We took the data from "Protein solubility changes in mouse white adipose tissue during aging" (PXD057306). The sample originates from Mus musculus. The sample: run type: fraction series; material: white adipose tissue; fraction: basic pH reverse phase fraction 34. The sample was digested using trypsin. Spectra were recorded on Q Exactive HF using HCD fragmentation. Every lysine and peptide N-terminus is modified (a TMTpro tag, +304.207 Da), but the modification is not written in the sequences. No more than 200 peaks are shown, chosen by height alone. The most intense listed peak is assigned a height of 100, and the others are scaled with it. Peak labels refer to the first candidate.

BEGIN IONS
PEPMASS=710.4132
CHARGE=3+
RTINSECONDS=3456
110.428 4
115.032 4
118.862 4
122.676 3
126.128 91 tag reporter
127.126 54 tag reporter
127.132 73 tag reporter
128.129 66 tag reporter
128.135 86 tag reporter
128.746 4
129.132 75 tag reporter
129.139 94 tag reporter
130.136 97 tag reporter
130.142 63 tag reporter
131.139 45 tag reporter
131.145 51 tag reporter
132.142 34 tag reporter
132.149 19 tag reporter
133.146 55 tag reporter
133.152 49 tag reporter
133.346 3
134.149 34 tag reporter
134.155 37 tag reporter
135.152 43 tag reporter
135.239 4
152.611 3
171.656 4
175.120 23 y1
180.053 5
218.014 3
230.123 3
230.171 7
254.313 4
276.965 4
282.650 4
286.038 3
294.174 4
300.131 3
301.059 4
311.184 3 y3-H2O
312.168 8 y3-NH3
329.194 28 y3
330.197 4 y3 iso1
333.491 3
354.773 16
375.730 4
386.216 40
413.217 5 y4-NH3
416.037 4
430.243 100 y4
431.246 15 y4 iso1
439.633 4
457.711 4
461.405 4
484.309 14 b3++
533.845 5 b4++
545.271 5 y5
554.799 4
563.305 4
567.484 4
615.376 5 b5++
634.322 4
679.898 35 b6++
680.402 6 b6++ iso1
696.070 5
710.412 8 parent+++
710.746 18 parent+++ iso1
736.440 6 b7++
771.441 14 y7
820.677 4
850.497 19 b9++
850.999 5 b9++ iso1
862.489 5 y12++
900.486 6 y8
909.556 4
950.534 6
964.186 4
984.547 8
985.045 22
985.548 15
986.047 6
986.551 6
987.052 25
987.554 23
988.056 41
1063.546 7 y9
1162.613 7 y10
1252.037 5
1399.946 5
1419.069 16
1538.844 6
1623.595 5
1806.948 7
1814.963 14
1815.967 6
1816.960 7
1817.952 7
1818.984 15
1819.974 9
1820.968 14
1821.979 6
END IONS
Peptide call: TKEVYELLDTPGR - 0.99
Calculated monoisotopic mass: 2128.2025 Da | Precursor mass error: +7.2 ppm | Backbone bonds with an ion: 10 of 12 | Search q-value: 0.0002 | From protein: Bifunctional phosphoribosylaminoimidazole carboxylase/phosphoribosylaminoimidazole succinocarboxamide synthetase (Paics, Q9DCL9) | Position in protein: 18-30 | Organism: Mus musculus | Observed mass: 2128.218 Da | Order taken from the database: K2-E3, P11-G12